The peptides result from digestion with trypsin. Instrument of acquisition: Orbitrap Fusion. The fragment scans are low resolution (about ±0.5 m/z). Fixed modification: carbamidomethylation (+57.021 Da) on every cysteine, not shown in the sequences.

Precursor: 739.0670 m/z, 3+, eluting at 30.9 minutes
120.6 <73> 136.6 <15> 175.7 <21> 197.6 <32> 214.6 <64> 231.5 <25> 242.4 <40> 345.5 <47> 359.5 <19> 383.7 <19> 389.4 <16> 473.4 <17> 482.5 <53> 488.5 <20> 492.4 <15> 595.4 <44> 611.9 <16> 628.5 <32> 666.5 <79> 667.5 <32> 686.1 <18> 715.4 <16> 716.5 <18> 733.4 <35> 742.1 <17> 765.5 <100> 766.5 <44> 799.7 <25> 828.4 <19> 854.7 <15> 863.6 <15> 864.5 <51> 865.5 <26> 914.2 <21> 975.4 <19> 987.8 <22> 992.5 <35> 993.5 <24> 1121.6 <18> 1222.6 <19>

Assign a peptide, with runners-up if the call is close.
QLFTQDLFTEQVVALHAVR (99%)

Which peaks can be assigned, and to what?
{"b2": 242.4, "y3": 345.5, "y7 2+": 383.7, "b3": 389.4, "y4": 482.5, "y5": 595.4, "y11 2+": 611.9, "y6": 666.5, "y6 M+1": 667.5, "b6-H2O": 715.4, "b6-NH3": 716.5, "y13 2+": 742.1, "y7": 765.5, "y7 M+1": 766.5, "y14 2+": 799.7, "b7-H2O": 828.4, "y15-H2O 2+": 854.7, "y15 2+": 863.6, "y8": 864.5, "y8 M+1": 865.5, "y16 2+": 914.2, "y17 2+": 987.8, "y9": 992.5, "y10": 1121.6, "y11": 1222.6}

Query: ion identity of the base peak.
Peak at m/z 765.5, assigned y7: the last 7 residues (VALHAVR), charge 1+.

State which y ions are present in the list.
y3, y4, y5, y6, y7, y8, y9, y10, y11, y13, y14, y15, y16 and y17.

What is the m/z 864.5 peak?
m/z 864.5 is y8: the last 8 residues (VVALHAVR), charge 1+.

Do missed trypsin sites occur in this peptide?
It has none.